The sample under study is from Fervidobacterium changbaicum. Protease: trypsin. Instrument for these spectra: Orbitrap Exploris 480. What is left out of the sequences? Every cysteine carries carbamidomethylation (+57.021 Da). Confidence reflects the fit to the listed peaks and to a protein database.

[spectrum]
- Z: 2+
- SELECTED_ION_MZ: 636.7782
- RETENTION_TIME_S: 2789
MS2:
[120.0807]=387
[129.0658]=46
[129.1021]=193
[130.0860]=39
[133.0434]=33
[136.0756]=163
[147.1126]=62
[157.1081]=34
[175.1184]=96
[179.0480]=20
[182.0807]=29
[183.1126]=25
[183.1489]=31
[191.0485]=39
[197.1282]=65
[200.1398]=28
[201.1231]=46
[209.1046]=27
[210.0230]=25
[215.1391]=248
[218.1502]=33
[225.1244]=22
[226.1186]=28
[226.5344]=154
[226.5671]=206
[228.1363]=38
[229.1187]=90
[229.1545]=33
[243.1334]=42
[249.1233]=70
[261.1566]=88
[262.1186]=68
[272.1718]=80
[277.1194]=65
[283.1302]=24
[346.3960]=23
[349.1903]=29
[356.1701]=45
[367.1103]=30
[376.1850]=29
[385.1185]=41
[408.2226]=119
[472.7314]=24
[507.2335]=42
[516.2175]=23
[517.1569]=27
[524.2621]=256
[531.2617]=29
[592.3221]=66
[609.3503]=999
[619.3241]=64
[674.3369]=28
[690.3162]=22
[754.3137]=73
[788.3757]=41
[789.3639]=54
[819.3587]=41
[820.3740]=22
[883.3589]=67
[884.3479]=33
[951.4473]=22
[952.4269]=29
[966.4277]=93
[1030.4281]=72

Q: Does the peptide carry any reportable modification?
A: Yes, list oxidation on M6.

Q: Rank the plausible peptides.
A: EIFEEM[+15.9949]EMAK
Assignment confidence: 0.98
Could also be: n/a

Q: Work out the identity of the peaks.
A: 120.0807: immonium F, 129.1021: y1-H2O, 130.0860: y1-NH3, 147.1126: y1, 200.1398: y2-H2O, 201.1231: y2-NH3, 215.1391: a2, 218.1502: y2, 225.1244: b2-H2O, 243.1334: b2, 349.1903: y3, 690.3162: y6-CH4SO, 754.3137: y6, 819.3587: y7-CH4SO, 883.3589: y7, 966.4277: y8-CH4SO, 1030.4281: y8

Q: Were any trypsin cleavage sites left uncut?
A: It has none.

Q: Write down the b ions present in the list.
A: b2.

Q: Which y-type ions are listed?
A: y1, y2, y3, y6, y7 and y8.